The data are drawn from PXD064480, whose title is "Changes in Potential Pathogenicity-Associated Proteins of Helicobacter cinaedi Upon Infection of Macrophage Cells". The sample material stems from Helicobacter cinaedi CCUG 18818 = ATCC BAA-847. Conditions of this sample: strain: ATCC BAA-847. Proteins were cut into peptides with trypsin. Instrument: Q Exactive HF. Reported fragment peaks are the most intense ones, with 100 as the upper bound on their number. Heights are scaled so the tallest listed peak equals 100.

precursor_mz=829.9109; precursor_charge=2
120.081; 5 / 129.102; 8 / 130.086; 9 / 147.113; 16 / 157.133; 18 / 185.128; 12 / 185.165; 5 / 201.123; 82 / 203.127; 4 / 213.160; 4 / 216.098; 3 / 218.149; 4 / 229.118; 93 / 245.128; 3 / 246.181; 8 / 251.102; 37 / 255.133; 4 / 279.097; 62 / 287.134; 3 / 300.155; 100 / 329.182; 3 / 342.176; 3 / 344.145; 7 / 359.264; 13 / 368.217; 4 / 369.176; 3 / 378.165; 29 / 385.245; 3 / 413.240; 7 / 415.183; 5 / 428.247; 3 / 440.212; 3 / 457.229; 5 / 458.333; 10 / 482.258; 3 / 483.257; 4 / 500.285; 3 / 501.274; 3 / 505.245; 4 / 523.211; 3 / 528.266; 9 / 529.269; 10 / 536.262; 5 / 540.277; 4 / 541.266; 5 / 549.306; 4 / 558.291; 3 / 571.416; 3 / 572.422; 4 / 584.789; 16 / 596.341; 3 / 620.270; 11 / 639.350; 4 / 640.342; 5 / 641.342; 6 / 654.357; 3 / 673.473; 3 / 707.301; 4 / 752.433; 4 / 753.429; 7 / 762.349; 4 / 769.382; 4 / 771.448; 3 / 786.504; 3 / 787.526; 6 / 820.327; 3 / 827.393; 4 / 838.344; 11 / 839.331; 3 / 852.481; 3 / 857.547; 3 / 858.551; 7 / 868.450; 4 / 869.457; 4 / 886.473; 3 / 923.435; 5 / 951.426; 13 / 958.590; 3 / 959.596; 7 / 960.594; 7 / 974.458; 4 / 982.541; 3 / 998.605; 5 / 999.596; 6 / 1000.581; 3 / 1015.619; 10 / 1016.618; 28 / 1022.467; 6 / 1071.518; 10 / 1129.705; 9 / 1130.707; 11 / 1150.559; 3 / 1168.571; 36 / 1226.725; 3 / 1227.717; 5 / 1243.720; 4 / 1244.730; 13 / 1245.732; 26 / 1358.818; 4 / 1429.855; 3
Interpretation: DYVIPPFYDSMIAK, probability 99%
Mods: none | Matched intensity: 35% | Bonds covered: 9 of 13 | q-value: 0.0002 | Observed mass: 1657.807 Da
Peak annotations: immonium F = 120.08; y(1)-H2O = 129.10; y(1)-NH3 = 130.09; y(1) = 147.11; y(2)-NH3 = 201.12; y(2) = 218.15; a(2) = 251.10; b(2) = 279.10; b(3) = 378.17; int. PPFY = 505.25; y(9)(2+) = 536.26; y(5) = 549.31; y(10)(2+) = 584.79; int. PPFYD = 620.27; int. PPFYDS = 707.30; y(7) = 827.39; y(8) = 974.46; y(9) = 1071.52; y(10)-H2O = 1150.56; y(10) = 1168.57